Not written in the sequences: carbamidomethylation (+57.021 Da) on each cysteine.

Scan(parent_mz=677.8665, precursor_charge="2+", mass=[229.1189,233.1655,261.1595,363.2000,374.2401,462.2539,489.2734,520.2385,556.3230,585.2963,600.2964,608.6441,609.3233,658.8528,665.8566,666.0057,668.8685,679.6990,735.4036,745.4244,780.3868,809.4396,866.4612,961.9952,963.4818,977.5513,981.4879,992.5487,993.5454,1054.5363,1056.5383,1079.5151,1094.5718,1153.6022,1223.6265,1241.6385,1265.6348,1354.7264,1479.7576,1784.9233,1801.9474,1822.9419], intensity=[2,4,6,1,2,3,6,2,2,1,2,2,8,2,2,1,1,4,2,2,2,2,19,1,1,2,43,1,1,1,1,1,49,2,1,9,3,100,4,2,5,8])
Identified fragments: 229.1189 internal ID | 233.1655 a2 | 261.1595 b2 | 374.2401 b3 | 462.2539 y4 | 489.2734 b4 | 520.2385 internal DGK[+72.0211]F | 609.3233 y5 | 809.4396 y6 | 866.4612 y7 | 963.4818 y8-18 | 981.4879 y8 | 992.5487 b8 | 1094.5718 y9 | 1223.6265 y10-18 | 1241.6385 y10 | 1354.7264 precursor
Proposed peptide: LFIDGK[+72.0211]FVESK
Estimated confidence: probable, 90%
Theoretical neutral mass: 1353.7180 Da | Mass error: +0.3 ppm | Matched intensity: 82% | Backbone bonds with an ion: 8 of 10 | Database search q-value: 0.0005 | From protein: Methylmalonate-semialdehyde/malonate-semialdehyde dehydrogenase [acylating], mitochondrial (Aldh6a1, Q9EQ20)

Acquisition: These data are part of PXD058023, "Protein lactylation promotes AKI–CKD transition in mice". Taxonomy: Mus musculus. Cleaved with trypsin. Recorded on timsTOF Pro. Peaks come from MaxQuant's processed lists, in which most multiply charged fragments are given as 1+.